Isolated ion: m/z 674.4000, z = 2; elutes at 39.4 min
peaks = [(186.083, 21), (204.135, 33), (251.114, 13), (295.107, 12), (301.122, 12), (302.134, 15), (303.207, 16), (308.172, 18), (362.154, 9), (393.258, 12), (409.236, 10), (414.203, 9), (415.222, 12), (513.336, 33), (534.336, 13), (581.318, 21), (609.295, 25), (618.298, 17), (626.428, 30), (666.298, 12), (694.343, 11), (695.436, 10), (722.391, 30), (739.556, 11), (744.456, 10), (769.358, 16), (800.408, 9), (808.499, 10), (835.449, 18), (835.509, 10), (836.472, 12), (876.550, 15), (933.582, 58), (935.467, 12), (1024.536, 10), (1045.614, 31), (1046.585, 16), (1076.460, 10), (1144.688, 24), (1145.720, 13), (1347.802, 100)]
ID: SDVLGHILPIVGK, high, 99%
Chemical formula: C62H106N16O17
Theoretical neutral mass: 1346.7922 Da
Precursor mass error: -5.0 ppm
Backbone bonds with an ion: 9 of 12
Neutral mass: 1346.785 Da
Stretches of unproven order: S1-D2, P9-I10, G12-K13
Identified fragments: y2 at 204.135; b3 at 302.134; y3 at 303.207; int(LGH) at 308.172; b8-H2O(2+) at 409.236; b4 at 415.222; y5 at 513.336; b6 at 609.295; y6 at 626.428; b7 at 722.391; y8 at 876.550; y9 at 933.582; b10 at 1045.614; b11 at 1144.688; y11 at 1145.720; precursor at 1347.802

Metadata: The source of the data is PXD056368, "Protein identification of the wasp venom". Experimental condition: organism: Vespa mandarinia; material: venom sac (female wasp); extract: acetone-precipitated protein, SDS-PAGE in-gel tryptic digest. Proteolysis was carried out with trypsin. These spectra were measured on TripleTOF 5600+.